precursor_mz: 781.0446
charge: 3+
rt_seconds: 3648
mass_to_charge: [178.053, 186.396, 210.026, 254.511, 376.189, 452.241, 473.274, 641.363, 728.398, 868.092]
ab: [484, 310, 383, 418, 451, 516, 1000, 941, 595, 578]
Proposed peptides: {"FIDVNTLC[Carbamidomethyl]EMLNYSPAPASAK": "60%"}
Precursor neutral mass: 2340.112 Da
Annotation:
  473.274 y_5+
  641.363 y_7+
  728.398 y_8+
  376.189 b_3+

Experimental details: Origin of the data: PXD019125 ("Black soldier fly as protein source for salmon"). Taxon: Salmo salar. Digestion of the proteins employed trypsin. Peptides were fragmented with HCD and the spectra were recorded on Q Exactive.